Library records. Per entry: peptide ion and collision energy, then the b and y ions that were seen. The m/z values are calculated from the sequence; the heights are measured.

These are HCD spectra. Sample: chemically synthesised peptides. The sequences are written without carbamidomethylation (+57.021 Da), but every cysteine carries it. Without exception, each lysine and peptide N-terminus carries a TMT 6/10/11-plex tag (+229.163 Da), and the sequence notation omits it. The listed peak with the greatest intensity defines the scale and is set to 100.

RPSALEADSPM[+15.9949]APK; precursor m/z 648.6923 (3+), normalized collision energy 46
[237.168,9] "y2²⁺", [285.682,2] "b3²⁺", [321.200,5] "b4²⁺", [376.276,42] "y1", [377.742,7] "b5²⁺",
[386.271,15] "b1", [394.731,2] "y5²⁺", [442.264,28] "b6²⁺", [473.328,100] "y2", [477.782,8] "b7²⁺",
[535.296,45] "b8²⁺", [544.366,22] "y3", [578.812,7] "b9²⁺", [641.393,5] "b4", [691.401,3] "y4",
[754.477,5] "b5", [883.520,11] "b6", [954.557,3] "b7", [1069.584,22] "b8", [1156.616,3] "b9"

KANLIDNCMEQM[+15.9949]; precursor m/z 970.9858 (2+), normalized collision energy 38
[166.053,32] "y1", [294.112,13] "y2", [557.355,100] "b6²⁺", [587.428,32] "b1", [614.377,42] "b7²⁺",
[658.465,12] "b2", [694.392,36] "b8²⁺", [759.912,8] "b9²⁺", [772.508,31] "b3", [824.434,14] "b10²⁺",
[885.592,23] "b4", [888.463,3] "b11²⁺", [998.676,12] "b5", [1113.703,20] "b6", [1227.746,11] "b7",
[1387.777,4] "b8", [1518.817,1] "b9"

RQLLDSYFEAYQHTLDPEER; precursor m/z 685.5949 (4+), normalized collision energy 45
[175.119,29] "y1", [193.639,2] "b1²⁺", [257.669,4] "b2²⁺", [304.162,33] "y2", [314.211,3] "b3²⁺",
[370.753,4] "b4²⁺", [386.271,5] "b1", [428.266,49] "b5²⁺", [433.204,1] "y3", [471.782,20] "b6²⁺",
[514.330,2] "b2", [530.257,100] "y4", [553.314,28] "b7²⁺", [626.848,24] "b8²⁺", [645.284,3] "y5",
[691.369,46] "b9²⁺", [726.888,17] "b10²⁺", [740.498,2] "b4", [758.368,4] "y6", [808.420,2] "b11²⁺",
[855.525,15] "b5", [859.416,7] "y7", [942.557,7] "b6", [996.474,4] "y8", [1105.620,10] "b7",
[1252.689,3] "b8", [1381.731,5] "b9", [1452.768,1] "b10"

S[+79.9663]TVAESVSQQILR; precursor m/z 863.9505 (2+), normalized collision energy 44
[175.119,100] "y1", [288.203,23] "y2", [397.169,22] "b1", [401.287,10] "y3", [529.346,9] "y4",
[597.285,11] "b3", [657.404,7] "y5", [668.322,9] "b4", [744.436,13] "y6", [797.364,10] "b5",
[843.505,7] "y7", [930.537,28] "y8", [1059.579,9] "y9", [1130.616,18] "y10", [1229.685,9] "y11",
[1330.733,7] "y12"

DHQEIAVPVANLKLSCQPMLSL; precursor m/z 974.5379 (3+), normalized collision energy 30
[132.102,4] "y1", [219.134,11] "y2", [305.661,4] "b3²⁺", [332.218,6] "y3", [345.197,13] "b1",
[370.182,36] "b4²⁺", [426.724,40] "b5²⁺", [462.243,100] "b6²⁺", [482.256,6] "b2", [511.777,32] "b7²⁺",
[560.311,28] "y5", [609.838,4] "b9²⁺", [610.315,8] "b3", [645.356,4] "b10²⁺", [688.370,2] "y6",
[702.378,4] "b11²⁺", [739.357,11] "b4", [758.920,4] "b12²⁺", [923.478,25] "b6", [937.549,23] "b13²⁺",
[994.091,15] "b14²⁺", [1022.547,47] "b7", [1037.607,8] "b15²⁺", [1117.622,6] "b16²⁺", [1181.651,25] "b17²⁺",
[1218.668,2] "b9", [1295.698,2] "b19²⁺", [1405.774,2] "y10"

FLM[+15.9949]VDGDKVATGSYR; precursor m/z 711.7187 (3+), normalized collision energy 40
[175.119,66] "y1", [338.182,9] "y2", [377.239,100] "b1", [425.214,4] "y3", [482.236,22] "y4",
[490.323,60] "b2", [555.827,86] "y8²⁺", [583.283,15] "y5", [613.341,5] "y9²⁺", [641.851,99] "y10²⁺",
[654.321,28] "y6", [699.365,10] "y11²⁺", [748.899,10] "y12²⁺", [753.389,18] "y7", [775.936,2] "b10²⁺",
[851.453,5] "b5", [878.959,2] "y14²⁺", [898.487,3] "b13²⁺", [1023.502,3] "b7", [1110.647,8] "y8",
[1282.695,6] "y10", [1397.722,6] "y11", [1496.791,2] "y12", [1756.910,3] "y14"

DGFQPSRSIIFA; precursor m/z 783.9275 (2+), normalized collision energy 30
[237.123,25] "y2", [345.197,45] "b1", [402.219,5] "b2", [509.269,13] "b7²⁺", [549.287,14] "b3",
[552.785,10] "b8²⁺", [609.327,40] "b9²⁺", [665.869,100] "b10²⁺", [677.346,46] "b4", [739.404,79] "b11²⁺",
[861.430,4] "b6", [890.509,31] "y8", [1018.568,9] "y9", [1222.658,31] "y11", [1330.732,4] "b10"